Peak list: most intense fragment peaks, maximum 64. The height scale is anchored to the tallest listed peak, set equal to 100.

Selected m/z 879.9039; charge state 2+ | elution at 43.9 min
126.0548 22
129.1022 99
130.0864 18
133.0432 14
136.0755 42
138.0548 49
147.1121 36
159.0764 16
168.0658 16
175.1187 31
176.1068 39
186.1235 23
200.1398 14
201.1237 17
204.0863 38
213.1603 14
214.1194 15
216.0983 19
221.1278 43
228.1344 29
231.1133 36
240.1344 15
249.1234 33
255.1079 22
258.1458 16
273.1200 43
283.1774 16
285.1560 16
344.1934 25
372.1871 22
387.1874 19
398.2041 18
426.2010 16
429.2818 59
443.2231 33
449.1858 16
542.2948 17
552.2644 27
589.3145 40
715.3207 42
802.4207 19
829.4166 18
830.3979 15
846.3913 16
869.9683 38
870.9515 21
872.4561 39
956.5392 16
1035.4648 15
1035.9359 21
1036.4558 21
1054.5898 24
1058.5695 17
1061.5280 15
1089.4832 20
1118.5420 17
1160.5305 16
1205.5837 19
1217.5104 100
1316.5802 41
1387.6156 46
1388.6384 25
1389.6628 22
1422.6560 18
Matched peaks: 1217.51 [y10] | 129.10 [y1-H2O] | 1387.62 [y12] | 273.12 [b3] | 136.08 [imm. Y] | 715.32 [y5] | 1316.58 [y11] | 147.11 [y1] | 443.22 [b5] | 228.13 [int AVG] | 552.26 [y4] | 344.19 [a4] | 372.19 [b4] | 255.11 [b3-H2O] | 387.19 [y3-H2O] | 130.09 [y1-NH3] | 542.29 [b6] | 159.08 [b2] | 258.15 [y2-H2O] | 285.16 [int NVA] | 426.20 [b5-NH3]
Match: GTNVAVGAENMYFEEK - 99%
Molecular formula: C76H115N19O27S; Monoisotopic mass: 1757.7931 Da; Error: +0.1 ppm; Intensity explained: 42%; Cleavages seen: 8 of 15; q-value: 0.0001

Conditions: The protease here was trypsin.